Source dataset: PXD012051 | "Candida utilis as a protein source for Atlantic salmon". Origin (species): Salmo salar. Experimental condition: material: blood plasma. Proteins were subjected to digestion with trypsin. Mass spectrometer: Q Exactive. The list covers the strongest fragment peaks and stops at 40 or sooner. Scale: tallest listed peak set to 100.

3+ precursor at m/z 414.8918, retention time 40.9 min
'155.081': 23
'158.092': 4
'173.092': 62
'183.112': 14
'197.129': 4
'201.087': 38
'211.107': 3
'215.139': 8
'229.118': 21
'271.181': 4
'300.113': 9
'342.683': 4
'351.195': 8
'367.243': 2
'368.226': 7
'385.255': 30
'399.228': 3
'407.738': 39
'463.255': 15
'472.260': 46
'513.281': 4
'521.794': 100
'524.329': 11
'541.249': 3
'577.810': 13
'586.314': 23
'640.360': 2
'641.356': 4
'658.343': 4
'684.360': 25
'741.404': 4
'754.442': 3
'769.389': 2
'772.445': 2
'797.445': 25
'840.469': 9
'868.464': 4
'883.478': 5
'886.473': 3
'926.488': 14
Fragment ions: y3 +PLR (385.255), y4++ +R (271.181), y5++ +C[+57.0215] (351.195), y6++ +L (407.738), y7++ +E (472.260), y8++ +V (521.794), y9++ +E (586.314), b2 +AE (201.087), y1-NH3 (158.092), y3-H2O (367.243), y3-NH3 (368.226), y4-NH3 (524.329), y5-NH3 (684.360), y5-NH3++ (342.683), y6-NH3 (797.445), y6-NH3++ (399.228), y7-NH3 (926.488), y7-H2O++ (463.255), y8-NH3++ (513.281), a2 (173.092), internal-EV-H2O (211.107), internal-EV (229.118)
Rank 1: AEVELC[+57.0215]RPLR (prob. 0.99)
Modifications: carbamidomethylation on C6
Elemental formula: C52H91N17O16S
Calculated monoisotopic mass: 1241.6550 Da
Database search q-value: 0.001
Residues the ladder does not order: P8-R10